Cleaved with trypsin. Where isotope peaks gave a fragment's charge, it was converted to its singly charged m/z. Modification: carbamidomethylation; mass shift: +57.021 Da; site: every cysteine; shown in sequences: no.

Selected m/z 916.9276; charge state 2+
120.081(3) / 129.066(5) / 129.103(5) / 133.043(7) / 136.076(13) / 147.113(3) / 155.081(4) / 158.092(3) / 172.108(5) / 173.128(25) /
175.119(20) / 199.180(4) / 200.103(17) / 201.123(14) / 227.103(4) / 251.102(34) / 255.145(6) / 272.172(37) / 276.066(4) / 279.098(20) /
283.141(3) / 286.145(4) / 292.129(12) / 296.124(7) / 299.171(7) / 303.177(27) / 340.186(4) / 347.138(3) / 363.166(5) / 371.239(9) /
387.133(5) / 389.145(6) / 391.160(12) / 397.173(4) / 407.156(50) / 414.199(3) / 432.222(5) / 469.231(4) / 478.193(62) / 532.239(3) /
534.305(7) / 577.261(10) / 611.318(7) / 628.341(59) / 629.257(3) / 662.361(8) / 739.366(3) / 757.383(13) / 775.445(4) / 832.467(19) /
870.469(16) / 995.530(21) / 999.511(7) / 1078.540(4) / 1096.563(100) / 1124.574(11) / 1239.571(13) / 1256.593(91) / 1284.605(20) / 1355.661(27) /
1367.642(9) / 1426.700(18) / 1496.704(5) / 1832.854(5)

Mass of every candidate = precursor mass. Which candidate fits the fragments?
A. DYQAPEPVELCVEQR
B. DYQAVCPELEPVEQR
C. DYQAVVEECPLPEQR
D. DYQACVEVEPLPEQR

It's B: DYQAVCPELEPVEQR.

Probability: 99%
Ions assigned: 133.043 [imm(C(cam))]; 136.076 [imm(Y)]; 158.092 [y1-NH3]; 172.108 [QA-CO internal]; 175.119 [y1]; 200.103 [QA internal]; 227.103 [PE internal]; 251.102 [a2]; 279.098 [b2]; 292.129 [YQ internal]; 299.171 [QAV internal]; 303.177 [y2]; 340.186 [PEL internal]; 363.166 [YQA internal]; 387.133 [CPE internal]; 389.145 [b3-H2O]; 407.156 [b3]; 432.222 [y3]; 469.231 [PELE internal]; 478.193 [b4]; 577.261 [b5]; 611.318 [y5-NH3]; 628.341 [y5]; 757.383 [y6]; 870.469 [y7]; 999.511 [y8]; 1096.563 [y9]; 1239.571 [y10-NH3]; 1256.593 [y10]; 1355.661 [y11]; 1426.700 [y12]; 1832.854 [precursor]